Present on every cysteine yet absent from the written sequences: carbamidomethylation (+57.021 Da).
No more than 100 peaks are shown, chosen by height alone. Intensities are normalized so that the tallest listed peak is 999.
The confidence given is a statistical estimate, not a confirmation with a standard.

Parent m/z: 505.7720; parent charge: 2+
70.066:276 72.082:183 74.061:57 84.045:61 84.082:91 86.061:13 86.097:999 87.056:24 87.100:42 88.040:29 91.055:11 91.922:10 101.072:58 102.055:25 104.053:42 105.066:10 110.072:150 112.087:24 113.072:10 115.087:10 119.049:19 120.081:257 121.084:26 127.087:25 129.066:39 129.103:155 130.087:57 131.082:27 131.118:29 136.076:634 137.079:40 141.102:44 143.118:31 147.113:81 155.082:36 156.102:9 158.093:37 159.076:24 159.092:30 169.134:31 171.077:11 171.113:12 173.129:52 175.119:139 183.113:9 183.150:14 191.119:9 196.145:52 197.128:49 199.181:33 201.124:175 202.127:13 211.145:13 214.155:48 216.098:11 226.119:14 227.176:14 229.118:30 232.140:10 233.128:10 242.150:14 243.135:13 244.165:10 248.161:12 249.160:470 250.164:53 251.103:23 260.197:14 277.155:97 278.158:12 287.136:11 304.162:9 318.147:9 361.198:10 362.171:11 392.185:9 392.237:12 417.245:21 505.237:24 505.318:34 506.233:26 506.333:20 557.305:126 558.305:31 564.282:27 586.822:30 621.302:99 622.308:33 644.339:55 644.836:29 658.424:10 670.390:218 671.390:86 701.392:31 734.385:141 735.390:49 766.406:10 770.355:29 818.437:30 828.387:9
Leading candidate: YIIGM[Oxidation]LER (prob. 99%)
PTMs: oxidation on M5 | Formula: C45H75N11O13S | Bond coverage: 6 of 7 | Species: Mus musculus | Precursor neutral mass: 1009.529 Da | Stretches of unproven order: Y1-I2
Interpreted peaks:
E-H2O immonium: 84.045
L/I immonium: 86.097
L/I immonium M+1: 87.100
E immonium: 102.055
M immonium: 104.053
R-NH3 immonium: 112.087
Y immonium: 136.076
Y immonium M+1: 137.079
internal-IG-CO: 143.118
y1-NH3: 158.093
internal-IG: 171.113
y1: 175.119
internal-II-CO: 199.181
internal-II: 227.176
internal-LE: 243.135
a2: 249.160
a2 M+1: 250.164
b2: 277.155
b2 M+1: 278.158
y2-NH3: 287.136
y2: 304.162
internal-IGM[Oxidation]: 318.147
y3: 417.245
y5-CH4SO: 557.305
y5-CH4SO M+1: 558.305
y4: 564.282
y5: 621.302
y5 M+1: 622.308
y6-CH4SO: 670.390
y6-CH4SO M+1: 671.390
y6: 734.385
y6 M+1: 735.390

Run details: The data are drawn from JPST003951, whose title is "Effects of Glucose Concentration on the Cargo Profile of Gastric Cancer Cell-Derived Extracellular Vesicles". Species: Mus musculus. Sample conditions: strain: GAN-KP gastric cancer cells; material: extracellular vesicles from conditioned medium. Digestion of the proteins employed trypsin. These spectra were measured on Q Exactive.